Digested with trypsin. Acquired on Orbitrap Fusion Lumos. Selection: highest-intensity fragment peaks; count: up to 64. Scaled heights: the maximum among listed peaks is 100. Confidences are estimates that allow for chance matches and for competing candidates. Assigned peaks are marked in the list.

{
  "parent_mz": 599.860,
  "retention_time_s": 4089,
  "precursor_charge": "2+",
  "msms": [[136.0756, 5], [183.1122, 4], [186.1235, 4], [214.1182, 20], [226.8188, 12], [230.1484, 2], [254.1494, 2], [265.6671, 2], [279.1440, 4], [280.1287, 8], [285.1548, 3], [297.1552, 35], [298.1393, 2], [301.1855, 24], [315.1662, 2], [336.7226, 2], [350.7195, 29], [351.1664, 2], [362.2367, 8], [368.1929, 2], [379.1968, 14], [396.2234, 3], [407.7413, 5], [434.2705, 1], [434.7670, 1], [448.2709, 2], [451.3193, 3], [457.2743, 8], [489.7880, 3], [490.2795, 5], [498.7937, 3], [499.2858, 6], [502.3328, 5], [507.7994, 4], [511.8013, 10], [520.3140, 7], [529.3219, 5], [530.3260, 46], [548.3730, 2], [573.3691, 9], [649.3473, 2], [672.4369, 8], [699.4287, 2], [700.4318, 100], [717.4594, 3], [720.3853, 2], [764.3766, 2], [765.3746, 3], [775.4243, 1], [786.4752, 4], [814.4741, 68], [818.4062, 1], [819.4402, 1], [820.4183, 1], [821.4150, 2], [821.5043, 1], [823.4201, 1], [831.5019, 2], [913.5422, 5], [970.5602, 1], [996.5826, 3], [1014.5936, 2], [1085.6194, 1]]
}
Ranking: no reliable match